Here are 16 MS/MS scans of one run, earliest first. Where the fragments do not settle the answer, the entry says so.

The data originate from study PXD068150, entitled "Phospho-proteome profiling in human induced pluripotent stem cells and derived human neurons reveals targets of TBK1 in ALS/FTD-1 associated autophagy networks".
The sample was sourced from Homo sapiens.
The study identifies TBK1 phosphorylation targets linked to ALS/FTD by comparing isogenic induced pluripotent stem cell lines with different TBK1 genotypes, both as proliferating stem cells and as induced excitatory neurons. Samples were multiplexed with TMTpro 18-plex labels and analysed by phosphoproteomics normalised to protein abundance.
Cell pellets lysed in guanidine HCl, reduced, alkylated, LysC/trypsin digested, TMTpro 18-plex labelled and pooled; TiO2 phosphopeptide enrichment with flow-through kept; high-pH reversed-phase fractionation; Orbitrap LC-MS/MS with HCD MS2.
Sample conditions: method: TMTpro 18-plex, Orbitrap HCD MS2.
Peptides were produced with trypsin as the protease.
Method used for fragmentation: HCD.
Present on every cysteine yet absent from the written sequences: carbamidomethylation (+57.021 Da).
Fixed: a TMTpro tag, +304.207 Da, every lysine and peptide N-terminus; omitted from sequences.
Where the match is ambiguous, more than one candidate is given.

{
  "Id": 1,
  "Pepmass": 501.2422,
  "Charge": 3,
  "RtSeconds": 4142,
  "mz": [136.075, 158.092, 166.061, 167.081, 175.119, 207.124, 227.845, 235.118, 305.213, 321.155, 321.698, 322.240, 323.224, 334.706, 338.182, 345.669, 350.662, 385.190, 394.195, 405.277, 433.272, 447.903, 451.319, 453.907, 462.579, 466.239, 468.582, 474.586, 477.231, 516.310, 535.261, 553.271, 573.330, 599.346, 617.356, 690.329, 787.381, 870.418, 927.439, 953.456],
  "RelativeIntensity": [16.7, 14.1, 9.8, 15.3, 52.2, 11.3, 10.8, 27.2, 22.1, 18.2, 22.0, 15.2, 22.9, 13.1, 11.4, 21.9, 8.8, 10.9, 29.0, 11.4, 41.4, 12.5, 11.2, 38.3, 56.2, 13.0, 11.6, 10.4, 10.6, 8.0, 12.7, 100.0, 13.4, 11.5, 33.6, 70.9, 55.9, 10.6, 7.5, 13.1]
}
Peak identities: y(1)+ +R at 175.119, y(2)+ +Y at 338.182, y(3)+ +Q at 466.239, y(4)+ +S at 553.271, y(5)+ +H at 690.329, y(5)++ at 345.669, y(6)+ +P at 787.381, y(6)++ at 394.195, b(1)+ +Q at 433.272, y(1)-NH3+ at 158.092, y(2)-NH3+ at 321.155, y(4)-H2O+ at 535.261, y(6)-H2O++ at 385.190, y(7)-H3PO4+ at 870.418, b(2)-H2O+ at 516.310, b(3)-H3PO4+ at 617.356, a(1)+ at 405.277, precursor-H3PO4+++ at 468.582, internal PH-CO at 207.124, internal PH at 235.118, immonium Y at 136.075, intact tag at 305.213
Ranked matches:
1. QTT[Phospho]PHSQYR: likely
2. QT[Phospho]TPHSQYR: unlikely
The site of the modification is ambiguous.
Source protein: Pleckstrin homology domain-containing family O member 1 (PLEKHO1, Q53GL0)

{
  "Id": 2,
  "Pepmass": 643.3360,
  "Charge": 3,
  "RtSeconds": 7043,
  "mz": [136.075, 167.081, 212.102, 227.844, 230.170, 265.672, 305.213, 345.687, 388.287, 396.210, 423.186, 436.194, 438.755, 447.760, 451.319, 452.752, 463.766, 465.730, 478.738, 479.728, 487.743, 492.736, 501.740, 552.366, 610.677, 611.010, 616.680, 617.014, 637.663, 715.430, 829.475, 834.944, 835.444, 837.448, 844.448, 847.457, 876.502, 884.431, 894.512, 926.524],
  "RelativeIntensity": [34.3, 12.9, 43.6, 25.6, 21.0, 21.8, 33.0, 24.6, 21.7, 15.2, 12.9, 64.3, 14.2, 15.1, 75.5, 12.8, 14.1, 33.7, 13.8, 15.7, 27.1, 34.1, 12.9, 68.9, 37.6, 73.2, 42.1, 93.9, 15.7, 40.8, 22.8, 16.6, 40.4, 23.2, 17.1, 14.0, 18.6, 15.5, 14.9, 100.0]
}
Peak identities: y(1)+ +K at 451.319, y(2)+ +T at 552.366, y(3)+ +Y at 715.430, y(4)+ +N at 829.475, y(5)+ +P at 926.524, y(5)++ at 463.766, b(5)++ at 501.740, b(2)-H3PO4++ at 265.672, b(3)-H3PO4++ at 345.687, b(4)-H3PO4++ at 396.210, b(4)-H2O++ at 436.194, b(5)-H3PO4++ at 452.752, b(5)-H2O++ at 492.736, precursor-H3PO4+++ at 610.677, precursor-NH3+++ at 637.663, internal PN at 212.102, immonium Y at 136.075, intact tag at 305.213, precursor-H3PO4+++ isotope at 611.010
Ranked matches:
1. RS[Phospho]CTLPNYTK: probable
Modifications: phosphorylation on S2; Source protein: Structural maintenance of chromosomes flexible hinge domain-containing protein 1 (SMCHD1, A6NHR9)

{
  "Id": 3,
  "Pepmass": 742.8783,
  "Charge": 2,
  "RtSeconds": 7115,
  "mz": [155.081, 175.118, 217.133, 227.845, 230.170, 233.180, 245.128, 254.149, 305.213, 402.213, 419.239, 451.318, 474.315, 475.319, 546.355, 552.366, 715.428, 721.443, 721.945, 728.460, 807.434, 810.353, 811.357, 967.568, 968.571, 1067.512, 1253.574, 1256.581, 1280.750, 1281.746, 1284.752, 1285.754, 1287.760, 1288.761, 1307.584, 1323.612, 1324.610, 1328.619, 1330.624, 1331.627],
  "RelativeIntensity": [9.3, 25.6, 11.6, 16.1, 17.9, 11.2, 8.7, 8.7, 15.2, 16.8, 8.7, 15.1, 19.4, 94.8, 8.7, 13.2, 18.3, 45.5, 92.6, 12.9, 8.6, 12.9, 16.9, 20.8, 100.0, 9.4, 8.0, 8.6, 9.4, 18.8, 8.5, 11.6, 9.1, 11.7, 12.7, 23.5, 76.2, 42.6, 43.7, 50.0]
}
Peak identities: y(1)+ +R at 175.118, y(3)+ +PF at 419.239, y(7)+ at 810.353, b(3)+ +GAL at 546.355, y(3)-NH3+ at 402.213, intact tag at 305.213
Ranked matches:
1. GALEGSSCPFR: probable
Modifications: only the fixed ones; Source protein: Heme oxygenase 2 (HMOX2, P30519)

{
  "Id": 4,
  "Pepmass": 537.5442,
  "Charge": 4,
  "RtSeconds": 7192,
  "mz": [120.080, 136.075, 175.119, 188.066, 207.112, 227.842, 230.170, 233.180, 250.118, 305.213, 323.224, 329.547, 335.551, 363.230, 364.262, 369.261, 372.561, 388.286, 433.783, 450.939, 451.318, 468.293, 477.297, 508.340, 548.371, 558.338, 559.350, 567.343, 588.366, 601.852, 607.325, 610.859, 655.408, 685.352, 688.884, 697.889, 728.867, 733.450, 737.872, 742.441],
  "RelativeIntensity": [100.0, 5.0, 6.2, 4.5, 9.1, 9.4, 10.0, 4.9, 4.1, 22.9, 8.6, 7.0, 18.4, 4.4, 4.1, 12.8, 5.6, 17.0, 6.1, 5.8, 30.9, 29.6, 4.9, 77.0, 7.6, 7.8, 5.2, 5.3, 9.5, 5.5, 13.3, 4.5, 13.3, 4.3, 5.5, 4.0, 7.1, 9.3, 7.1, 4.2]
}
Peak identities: y(1)+ +K at 451.318, y(2)+ +G at 508.340, y(3)+ +F at 655.408, y(4)+ +S at 742.441, b(1)++ +K at 369.261, b(2)++ +E at 433.783, b(3)-H3PO4++ at 468.293, b(5)-H3PO4++ at 567.343, b(5)-H2O++ at 607.325, b(6)-H3PO4++ at 610.859, b(8)-H3PO4++ at 697.889, b(8)-H2O++ at 737.872, immonium F at 120.080, intact tag at 305.213
Ranked matches:
1. KES[Phospho]PTSSSFGK: probable
Modifications: phosphorylation on S3; Source protein: Zinc finger protein 318 (ZNF318, Q5VUA4)

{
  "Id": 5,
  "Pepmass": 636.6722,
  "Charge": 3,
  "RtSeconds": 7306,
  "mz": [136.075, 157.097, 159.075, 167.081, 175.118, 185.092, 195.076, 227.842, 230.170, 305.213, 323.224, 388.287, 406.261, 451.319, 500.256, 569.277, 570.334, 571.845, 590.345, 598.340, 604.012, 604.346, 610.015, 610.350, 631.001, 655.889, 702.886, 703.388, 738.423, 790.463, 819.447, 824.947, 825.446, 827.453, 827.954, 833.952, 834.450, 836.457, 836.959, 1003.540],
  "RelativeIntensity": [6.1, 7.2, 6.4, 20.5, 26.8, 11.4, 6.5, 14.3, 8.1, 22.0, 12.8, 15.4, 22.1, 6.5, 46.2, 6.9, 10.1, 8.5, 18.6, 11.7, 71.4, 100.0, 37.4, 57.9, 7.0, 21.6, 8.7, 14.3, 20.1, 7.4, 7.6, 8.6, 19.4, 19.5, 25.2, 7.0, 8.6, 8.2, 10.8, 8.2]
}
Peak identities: y(1)+ +R at 175.118, y(4)+ +PNN at 500.256, b(1)+ +T at 406.261, b(3)+ +PS at 590.345, b(5)+ +IS at 790.463, b(8)++ +PVR at 571.845, y(5)-H3PO4+ at 569.277, y(13)-H3PO4++ at 702.886, b(10)-H3PO4++ at 655.889, precursor-H3PO4+++ at 604.012, precursor-NH3+++ at 631.001, intact tag at 305.213, precursor-H3PO4+++ isotope at 604.346, y(13)-H3PO4++ isotope at 703.388
Ranked matches:
1. TPSISPVRVS[Phospho]PNNR: confident
Modifications: phosphorylation on S10; Source protein: Catenin delta-2 (CTNND2, Q9UQB3)

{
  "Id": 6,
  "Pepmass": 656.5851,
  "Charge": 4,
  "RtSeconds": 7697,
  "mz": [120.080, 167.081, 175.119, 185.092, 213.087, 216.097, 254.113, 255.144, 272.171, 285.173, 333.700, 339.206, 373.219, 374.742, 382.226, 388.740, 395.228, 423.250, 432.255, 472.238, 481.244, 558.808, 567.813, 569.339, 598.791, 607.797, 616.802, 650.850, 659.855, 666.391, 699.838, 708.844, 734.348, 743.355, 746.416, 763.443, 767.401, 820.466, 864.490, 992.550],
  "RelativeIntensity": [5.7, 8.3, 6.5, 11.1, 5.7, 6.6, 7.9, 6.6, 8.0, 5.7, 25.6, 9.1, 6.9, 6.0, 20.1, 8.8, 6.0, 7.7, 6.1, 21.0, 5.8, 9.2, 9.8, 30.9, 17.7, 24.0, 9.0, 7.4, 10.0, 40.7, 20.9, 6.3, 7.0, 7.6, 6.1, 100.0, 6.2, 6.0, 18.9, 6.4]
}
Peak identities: y(1)+ +R at 175.119, y(2)+ +P at 272.171, y(3)+ +T at 373.219, y(5)+ +PV at 569.339, y(5)++ at 285.173, y(6)+ +P at 666.391, y(6)++ at 333.700, y(7)+ +P at 763.443, y(7)++ at 382.226, y(8)+ +T at 864.490, y(9)+ +Q at 992.550, b(5)++ at 481.244, b(8)++ +PSS at 616.802, b(10)++ +PS at 708.844, y(2)-NH3+ at 255.144, y(7)-NH3+ at 746.416, b(3)-H3PO4++ at 339.206, b(4)-H3PO4++ at 388.740, b(5)-H3PO4++ at 432.255, b(5)-H2O++ at 472.238, b(8)-H3PO4++ at 567.813, b(8)-H2O++ at 607.797, b(10)-H3PO4++ at 659.855, b(10)-H2O++ at 699.838, b(11)-H2O++ at 743.355, b(12)-H3PO4++ at 767.401, internal SP-H2O at 167.081, internal SP at 185.092, internal SQ at 216.097, internal PPVT at 395.228, immonium F at 120.080
Ranked matches:
1. RFS[Phospho]VSPSSPSSQQTPPPVTPR: probable
Modifications: phosphorylation on S3; Source protein: Dedicator of cytokinesis protein 1 (DOCK1, Q14185)

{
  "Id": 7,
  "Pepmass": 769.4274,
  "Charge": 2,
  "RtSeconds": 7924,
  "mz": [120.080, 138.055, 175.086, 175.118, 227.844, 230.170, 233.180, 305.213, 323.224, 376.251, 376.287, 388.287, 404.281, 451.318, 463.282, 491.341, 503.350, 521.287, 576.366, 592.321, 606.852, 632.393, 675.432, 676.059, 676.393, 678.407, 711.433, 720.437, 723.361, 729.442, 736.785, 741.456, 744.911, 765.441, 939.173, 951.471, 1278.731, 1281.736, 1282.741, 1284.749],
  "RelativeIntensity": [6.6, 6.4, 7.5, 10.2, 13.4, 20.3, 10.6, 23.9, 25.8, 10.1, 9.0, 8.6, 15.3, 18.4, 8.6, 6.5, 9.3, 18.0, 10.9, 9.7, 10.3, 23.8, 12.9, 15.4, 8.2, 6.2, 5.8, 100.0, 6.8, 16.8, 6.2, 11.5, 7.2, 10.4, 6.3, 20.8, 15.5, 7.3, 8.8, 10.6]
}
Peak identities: y(1)+ +K at 451.318, b(1)+ +A at 376.251, b(2)+ +S at 463.282, b(3)+ +L at 576.366, b(4)+ +V at 675.432, y(4)-H3PO4+ at 678.407, y(5)-H3PO4+ at 765.441, precursor-H3PO4++ at 720.437, intact tag at 305.213
Ranked matches:
1. ASLVSSAS[Phospho]K: possible
2. ASLVSS[Phospho]ASK: possible
3. ASLVS[Phospho]SASK: unlikely
The site of the modification is ambiguous.
Source protein: Claspin (CLSPN, Q9HAW4)

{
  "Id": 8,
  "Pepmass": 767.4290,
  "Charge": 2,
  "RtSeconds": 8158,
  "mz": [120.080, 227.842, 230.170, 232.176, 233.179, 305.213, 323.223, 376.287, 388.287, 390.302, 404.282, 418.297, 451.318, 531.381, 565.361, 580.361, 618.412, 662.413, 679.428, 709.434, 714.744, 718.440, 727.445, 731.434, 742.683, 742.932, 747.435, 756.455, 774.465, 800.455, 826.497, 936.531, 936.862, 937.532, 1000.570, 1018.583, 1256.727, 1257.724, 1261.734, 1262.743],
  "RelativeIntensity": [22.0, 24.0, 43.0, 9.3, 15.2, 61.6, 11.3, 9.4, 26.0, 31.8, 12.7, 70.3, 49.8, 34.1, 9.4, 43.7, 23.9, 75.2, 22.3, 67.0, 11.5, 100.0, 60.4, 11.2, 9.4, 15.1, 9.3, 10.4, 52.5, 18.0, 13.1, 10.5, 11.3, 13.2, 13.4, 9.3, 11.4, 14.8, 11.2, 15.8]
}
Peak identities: y(1)+ +K at 451.318, y(2)+ +N at 565.361, y(3)+ +P at 662.413, b(1)+ +I at 418.297, b(2)+ +I at 531.381, b(3)+ +S at 618.412, y(4)-H3PO4+ at 731.434, y(7)-H3PO4+ at 1018.583, b(5)-H3PO4+ at 774.465, a(1)+ at 390.302, precursor-H3PO4++ at 718.440, intact tag at 305.213
Ranked matches:
1. IISSS[Phospho]PNK: probable
2. IISS[Phospho]SPNK: unlikely
The site of the modification is ambiguous.
Modifications: phosphorylation on S5; Source protein: Zinc finger protein 507 (ZNF507, Q8TCN5)

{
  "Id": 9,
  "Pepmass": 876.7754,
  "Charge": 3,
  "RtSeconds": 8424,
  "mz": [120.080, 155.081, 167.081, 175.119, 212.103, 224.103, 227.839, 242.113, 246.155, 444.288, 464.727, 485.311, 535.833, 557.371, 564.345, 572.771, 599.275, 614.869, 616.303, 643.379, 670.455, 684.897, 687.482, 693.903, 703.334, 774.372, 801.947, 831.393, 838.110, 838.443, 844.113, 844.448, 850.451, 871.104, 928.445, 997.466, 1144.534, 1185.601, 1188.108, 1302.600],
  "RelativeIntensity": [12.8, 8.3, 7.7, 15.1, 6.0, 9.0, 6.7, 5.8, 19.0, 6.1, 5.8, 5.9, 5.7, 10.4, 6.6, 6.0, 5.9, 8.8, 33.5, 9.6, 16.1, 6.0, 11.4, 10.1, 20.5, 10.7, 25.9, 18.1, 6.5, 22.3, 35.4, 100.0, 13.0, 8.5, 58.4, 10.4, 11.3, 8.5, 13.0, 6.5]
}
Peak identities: y(1)+ +R at 175.119, y(2)+ +A at 246.155, y(6)+ at 616.303, y(7)+ +S at 703.334, y(8)+ +A at 774.372, y(9)+ +G at 831.393, y(10)+ +P at 928.445, y(10)++ at 464.727, b(3)+ +RLI at 687.482, b(6)++ +PNA at 485.311, b(7)++ +T at 535.833, b(8)++ +G at 564.345, b(9)++ +T at 614.869, b(10)++ +G at 643.379, b(11)++ +T at 693.903, y(6)-NH3+ at 599.275, y(11)-H3PO4+ at 997.466, y(12)-H3PO4+ at 1144.534, y(12)-H3PO4++ at 572.771, y(14)-H3PO4+ at 1302.600, b(2)-NH3+ at 557.371, b(3)-NH3+ at 670.455, b(11)-H2O++ at 684.897, b(13)-H3PO4++ at 801.947, precursor-H3PO4+++ at 844.113, precursor-NH3+++ at 871.104, internal PG at 155.081, internal PN at 212.103, internal SPG-H2O at 224.103, internal SPG at 242.113, immonium F at 120.080, precursor-H3PO4+++ isotope at 844.448
Ranked matches:
1. RLIPNATGTGTFS[Phospho]PGASPGSEAR: confident
Modifications: phosphorylation on S13; Source protein: Serine/threonine-protein kinase N1 (PKN1, Q16512)

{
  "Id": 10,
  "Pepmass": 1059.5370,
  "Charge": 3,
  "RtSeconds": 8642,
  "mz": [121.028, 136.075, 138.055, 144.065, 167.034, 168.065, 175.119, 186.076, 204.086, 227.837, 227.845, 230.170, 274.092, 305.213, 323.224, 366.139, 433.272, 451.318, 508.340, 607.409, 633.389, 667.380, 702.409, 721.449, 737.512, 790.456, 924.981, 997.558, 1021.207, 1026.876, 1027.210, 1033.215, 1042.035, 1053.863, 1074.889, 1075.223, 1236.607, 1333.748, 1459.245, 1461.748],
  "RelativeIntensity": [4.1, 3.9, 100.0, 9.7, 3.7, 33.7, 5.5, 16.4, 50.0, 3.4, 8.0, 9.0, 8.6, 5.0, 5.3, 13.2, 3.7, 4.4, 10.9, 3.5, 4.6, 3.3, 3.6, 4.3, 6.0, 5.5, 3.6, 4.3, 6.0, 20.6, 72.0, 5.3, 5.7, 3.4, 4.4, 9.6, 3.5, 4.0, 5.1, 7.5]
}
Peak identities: y(1)+ +K at 451.318, y(2)+ +G at 508.340, y(3)+ +V at 607.409, y(4)+ +N at 721.449, y(6)+ +FE at 997.558, b(1)+ +K at 737.512, b(8)-H3PO4++ at 790.456, b(15)-H3PO4++ at 1236.607, precursor-H3PO4+++ at 1026.876, precursor-NH3+++ at 1053.863, immonium Y at 136.075, intact tag at 305.213, precursor-H3PO4+++ isotope at 1027.210
Ranked matches:
1. KPYRIES[Phospho]DEEEDFENVGK: probable
Modifications: phosphorylation on S7; Source protein: Remodeling and spacing factor 1 (RSF1, Q96T23)

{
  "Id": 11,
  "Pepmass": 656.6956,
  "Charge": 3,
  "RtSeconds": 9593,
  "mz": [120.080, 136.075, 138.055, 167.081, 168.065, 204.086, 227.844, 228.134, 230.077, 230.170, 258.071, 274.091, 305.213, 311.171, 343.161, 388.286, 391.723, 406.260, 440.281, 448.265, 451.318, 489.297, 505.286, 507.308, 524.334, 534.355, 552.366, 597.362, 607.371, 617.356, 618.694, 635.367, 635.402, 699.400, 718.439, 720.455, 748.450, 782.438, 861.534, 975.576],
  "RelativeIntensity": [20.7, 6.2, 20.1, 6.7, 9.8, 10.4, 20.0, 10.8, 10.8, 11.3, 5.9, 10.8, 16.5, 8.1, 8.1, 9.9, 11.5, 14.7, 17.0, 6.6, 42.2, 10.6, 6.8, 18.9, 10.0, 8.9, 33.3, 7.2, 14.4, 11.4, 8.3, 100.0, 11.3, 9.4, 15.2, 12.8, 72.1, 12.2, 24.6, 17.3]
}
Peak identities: y(1)+ +K at 451.318, y(2)+ +T at 552.366, y(3)+ +M[Oxidation] at 699.400, b(1)+ +T at 406.260, b(2)+ +T at 507.308, b(3)+ +Q at 635.367, b(4)+ +I at 748.450, b(5)+ +I at 861.534, b(6)+ +N at 975.576, y(2)-H2O+ at 534.355, y(3)-CH4SO+ at 635.402, y(4)-H3PO4+ at 782.438, y(4)-H3PO4++ at 391.723, y(5)-H3PO4++ at 448.265, y(6)-H3PO4++ at 505.286, b(2)-H2O+ at 489.297, b(3)-H2O+ at 617.356, a(3)+ at 607.371, a(4)+ at 720.455, internal IN at 228.134, intact tag at 305.213
Ranked matches:
1. TTQIINIT[Phospho]M[Oxidation]TK: confident
Modifications: phosphorylation on T8 and oxidation on M9; Source protein: Nuclear mitotic apparatus protein 1 (NUMA1, Q14980)

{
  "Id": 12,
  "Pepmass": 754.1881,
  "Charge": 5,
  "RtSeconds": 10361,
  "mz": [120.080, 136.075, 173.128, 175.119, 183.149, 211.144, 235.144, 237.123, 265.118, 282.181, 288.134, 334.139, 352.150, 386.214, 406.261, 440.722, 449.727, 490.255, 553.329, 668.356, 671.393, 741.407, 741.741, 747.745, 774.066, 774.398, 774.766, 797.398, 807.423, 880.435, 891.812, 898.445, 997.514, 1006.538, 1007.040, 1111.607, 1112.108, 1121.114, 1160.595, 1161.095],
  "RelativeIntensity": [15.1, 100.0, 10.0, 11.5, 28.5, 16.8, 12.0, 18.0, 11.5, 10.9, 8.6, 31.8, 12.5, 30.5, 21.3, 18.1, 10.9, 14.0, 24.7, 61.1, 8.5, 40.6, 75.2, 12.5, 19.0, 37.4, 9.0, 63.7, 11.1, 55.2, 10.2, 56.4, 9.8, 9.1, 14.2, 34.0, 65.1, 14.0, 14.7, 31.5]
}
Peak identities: y(1)+ +R at 175.119, y(3)+ +PN at 386.214, y(16)++ at 1160.595, y(16)+++ at 774.066, b(1)+ +T at 406.261, b(2)+ +F at 553.329, b(3)+ +D at 668.356, b(4)+ +E at 797.398, b(5)+ +T at 898.445, b(6)+ +V at 997.514, y(8)-H3PO4++ at 671.393, y(14)-H3PO4++ at 1006.538, y(16)-H3PO4++ at 1111.607, b(5)-H2O+ at 880.435, internal PL-CO at 183.149, internal PL at 211.144, internal TY-CO at 237.123, internal TY at 265.118, internal PLA at 282.181, internal STY-H2O at 334.139, internal STY at 352.150, immonium F at 120.080, immonium Y at 136.075, y(16)+++ isotope at 774.398, y(14)-H3PO4++ isotope at 1007.040, y(16)-H3PO4++ isotope at 1112.108, y(16)++ isotope at 1161.095
Ranked matches:
1. TFDETVSTYVPLAQQVEDFHKRT[Phospho]PNR: probable
Modifications: phosphorylation on T23; Source protein: Targeting protein for Xklp2 (TPX2, Q9ULW0)

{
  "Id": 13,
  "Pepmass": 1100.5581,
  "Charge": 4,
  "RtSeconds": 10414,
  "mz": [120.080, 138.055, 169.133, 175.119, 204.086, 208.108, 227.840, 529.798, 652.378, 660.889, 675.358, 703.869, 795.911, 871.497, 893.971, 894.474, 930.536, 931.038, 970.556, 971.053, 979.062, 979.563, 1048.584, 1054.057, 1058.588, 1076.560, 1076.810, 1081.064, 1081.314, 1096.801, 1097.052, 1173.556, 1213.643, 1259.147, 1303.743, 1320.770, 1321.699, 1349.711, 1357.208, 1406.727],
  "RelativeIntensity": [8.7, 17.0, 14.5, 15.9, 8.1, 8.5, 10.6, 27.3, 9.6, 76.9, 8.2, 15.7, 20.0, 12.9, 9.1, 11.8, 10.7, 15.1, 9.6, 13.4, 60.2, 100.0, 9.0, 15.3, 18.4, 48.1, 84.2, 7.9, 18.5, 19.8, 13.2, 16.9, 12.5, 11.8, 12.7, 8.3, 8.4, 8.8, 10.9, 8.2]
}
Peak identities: y(1)+ +R at 175.119, y(8)+ at 871.497, y(12)+ at 1320.770, y(12)++ at 660.889, y(17)++ at 930.536, y(18)++ +P at 979.062, y(12)-NH3+ at 1303.743, y(12)-NH3++ at 652.378, y(18)-NH3++ at 970.556, y(19)-NH3++ at 1054.057, immonium F at 120.080, y(17)++ isotope at 931.038, y(18)-NH3++ isotope at 971.053, y(18)++ isotope at 979.563
Ranked matches:
1. RGPLSQNGSFGPSPVSGGECS[Phospho]PPLTVEPPVRPLSATLNR: unlikely
2. RGPLSQNGSFGPS[Phospho]PVSGGECSPPLTVEPPVRPLSATLNR: unlikely
The site of the modification is ambiguous.

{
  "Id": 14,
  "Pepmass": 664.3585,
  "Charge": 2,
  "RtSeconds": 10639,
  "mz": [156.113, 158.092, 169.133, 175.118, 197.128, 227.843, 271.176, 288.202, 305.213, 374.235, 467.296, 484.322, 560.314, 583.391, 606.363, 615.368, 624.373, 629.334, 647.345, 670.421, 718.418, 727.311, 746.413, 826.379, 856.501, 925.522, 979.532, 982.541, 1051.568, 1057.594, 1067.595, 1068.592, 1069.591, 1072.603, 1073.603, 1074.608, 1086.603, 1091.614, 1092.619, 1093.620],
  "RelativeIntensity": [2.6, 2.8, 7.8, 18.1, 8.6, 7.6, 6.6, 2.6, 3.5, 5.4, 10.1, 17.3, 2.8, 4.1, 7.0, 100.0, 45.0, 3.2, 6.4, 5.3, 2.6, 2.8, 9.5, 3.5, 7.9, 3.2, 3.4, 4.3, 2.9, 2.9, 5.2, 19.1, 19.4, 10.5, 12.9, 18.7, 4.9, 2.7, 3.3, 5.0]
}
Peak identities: y(1)+ +R at 175.118, y(2)+ +I at 288.202, y(4)+ +PV at 484.322, y(5)+ +V at 583.391, y(6)+ +S at 670.421, y(7)+ +W at 856.501, y(1)-NH3+ at 158.092, y(2)-NH3+ at 271.176, y(4)-NH3+ at 467.296, b(2)-H3PO4+ at 560.314, b(3)-H3PO4+ at 647.345, b(3)-H2O+ at 727.311, b(4)-H3PO4+ at 746.413, b(4)-H2O+ at 826.379, precursor-H3PO4++ at 615.368, internal VP-CO at 169.133, internal VP at 197.128, intact tag at 305.213
Ranked matches:
1. S[Phospho]WSVPVIR: confident
Modifications: phosphorylation on S1

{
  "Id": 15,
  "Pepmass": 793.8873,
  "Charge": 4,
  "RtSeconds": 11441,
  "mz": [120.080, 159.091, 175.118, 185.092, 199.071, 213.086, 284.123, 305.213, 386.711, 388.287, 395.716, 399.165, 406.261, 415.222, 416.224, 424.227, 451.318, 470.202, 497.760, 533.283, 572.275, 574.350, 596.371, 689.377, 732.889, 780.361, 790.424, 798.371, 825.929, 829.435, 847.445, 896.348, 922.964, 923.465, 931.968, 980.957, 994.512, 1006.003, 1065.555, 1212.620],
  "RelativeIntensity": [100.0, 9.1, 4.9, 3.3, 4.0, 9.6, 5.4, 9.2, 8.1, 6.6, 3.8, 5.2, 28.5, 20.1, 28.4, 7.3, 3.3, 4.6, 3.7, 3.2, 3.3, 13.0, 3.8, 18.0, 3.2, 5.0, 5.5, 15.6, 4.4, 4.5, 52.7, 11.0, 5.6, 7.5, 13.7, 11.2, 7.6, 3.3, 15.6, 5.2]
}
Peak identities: y(1)+ +R at 175.118, y(4)+ +PGS at 416.224, y(8)+ at 896.348, y(14)++ at 980.957, b(1)+ +T at 406.261, b(3)+ +PA at 574.350, b(4)+ +D at 689.377, b(5)+ +T at 790.424, b(6)+ +G at 847.445, b(7)+ +F at 994.512, b(8)+ +A at 1065.555, b(9)+ +F at 1212.620, y(6)-H3PO4+ at 572.275, y(8)-H3PO4+ at 798.371, y(11)-H3PO4++ at 732.889, y(12)-H3PO4++ at 825.929, y(14)-H3PO4++ at 931.968, b(6)-H2O+ at 829.435, internal PD-CO at 185.092, internal PD at 213.086, internal PAD at 284.123, internal PDW at 399.165, internal PDWA at 470.202, internal YK at 596.371, immonium F at 120.080, immonium W at 159.091, intact tag at 305.213
Ranked matches:
1. TPADTGFAFPDWAYKPESS[Phospho]PGSR: likely
2. TPADTGFAFPDWAYKPES[Phospho]SPGSR: unlikely
The site of the modification is ambiguous.
Source protein: ETS domain-containing transcription factor ERF (ERF, P50548)

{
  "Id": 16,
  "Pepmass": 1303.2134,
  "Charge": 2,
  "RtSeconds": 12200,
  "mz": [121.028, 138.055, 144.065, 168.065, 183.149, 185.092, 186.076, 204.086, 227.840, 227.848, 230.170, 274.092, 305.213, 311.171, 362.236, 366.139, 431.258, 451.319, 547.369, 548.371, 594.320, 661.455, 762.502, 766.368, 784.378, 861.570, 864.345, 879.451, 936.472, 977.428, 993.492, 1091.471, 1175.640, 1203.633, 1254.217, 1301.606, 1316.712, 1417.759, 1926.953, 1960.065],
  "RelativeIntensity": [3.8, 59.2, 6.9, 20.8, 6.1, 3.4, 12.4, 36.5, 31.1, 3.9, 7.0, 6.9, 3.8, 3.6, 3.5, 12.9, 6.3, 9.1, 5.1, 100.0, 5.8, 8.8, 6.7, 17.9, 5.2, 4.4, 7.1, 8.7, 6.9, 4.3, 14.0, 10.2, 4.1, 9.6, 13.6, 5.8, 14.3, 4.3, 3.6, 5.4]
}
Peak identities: y(1)+ +K at 451.319, y(2)+ +P at 548.371, y(3)+ +I at 661.455, y(4)+ +T at 762.502, y(5)+ +V at 861.570, b(1)+ +G at 362.236, b(5)+ at 864.345, b(6)+ +L at 977.428, b(8)+ +GG at 1091.471, b(10)+ +PI at 1301.606, b(2)-H3PO4+ at 431.258, b(3)-H3PO4+ at 594.320, b(5)-H3PO4+ at 766.368, b(6)-H3PO4+ at 879.451, b(7)-H3PO4+ at 936.472, b(8)-H3PO4+ at 993.492, b(10)-H3PO4+ at 1203.633, b(11)-H3PO4+ at 1316.712, b(12)-H3PO4+ at 1417.759, b(16)-H2O+ at 1926.953, b(17)-H3PO4+ at 1960.065, precursor-H3PO4++ at 1254.217, intact tag at 305.213
Ranked matches:
1. GS[Phospho]YGDLGGPIITTQVTIPK: confident
Modifications: phosphorylation on S2; Source protein: Heterogeneous nuclear ribonucleoprotein K (HNRNPK, P61978)